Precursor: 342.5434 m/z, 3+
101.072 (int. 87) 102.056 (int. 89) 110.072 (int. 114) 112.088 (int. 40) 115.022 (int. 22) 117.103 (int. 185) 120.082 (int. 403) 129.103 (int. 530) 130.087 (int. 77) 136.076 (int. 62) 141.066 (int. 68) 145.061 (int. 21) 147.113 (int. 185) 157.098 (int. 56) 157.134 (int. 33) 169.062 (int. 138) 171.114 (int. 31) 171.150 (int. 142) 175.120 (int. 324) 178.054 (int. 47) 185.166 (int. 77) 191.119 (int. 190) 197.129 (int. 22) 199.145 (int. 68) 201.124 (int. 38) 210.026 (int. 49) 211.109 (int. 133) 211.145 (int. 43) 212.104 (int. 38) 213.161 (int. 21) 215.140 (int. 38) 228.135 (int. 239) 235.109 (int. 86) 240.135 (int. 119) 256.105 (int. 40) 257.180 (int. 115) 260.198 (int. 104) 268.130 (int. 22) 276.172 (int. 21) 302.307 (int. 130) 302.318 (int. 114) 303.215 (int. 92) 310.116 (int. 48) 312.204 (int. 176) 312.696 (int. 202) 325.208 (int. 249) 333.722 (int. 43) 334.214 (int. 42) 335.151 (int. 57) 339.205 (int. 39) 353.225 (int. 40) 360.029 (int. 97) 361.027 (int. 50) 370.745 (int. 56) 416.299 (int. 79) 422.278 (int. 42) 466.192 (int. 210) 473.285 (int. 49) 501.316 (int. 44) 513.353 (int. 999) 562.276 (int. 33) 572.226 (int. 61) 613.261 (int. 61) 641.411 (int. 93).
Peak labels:
ion	m/z
y1	175.120
y2	303.215
y3	416.299
y4	513.353
y4²⁺	257.180
y5	641.411
y6²⁺	370.745
y5-NH3²⁺	312.696
b2-H2O	169.062
b3-H2O	268.130
a1	102.056
internal QPL	339.205
Q immonium	101.072
R-NH3 immonium	112.088
Hits:
  EGVVQPLKR [very strong, 99%]
Elemental formula: C45H80N14O13
Calculated mass: 1024.6029 Da
Explained intensity: 33%
Cleavages seen: 6 of 8
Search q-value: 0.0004
Protein match: Fatty acid synthase (FASN, A0ABI0NT64)
Position in protein: 1835-1843
Organism: Bos taurus

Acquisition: Species: Bos taurus. Proteolytic enzyme: trypsin. What were the spectra measured on? Q Exactive.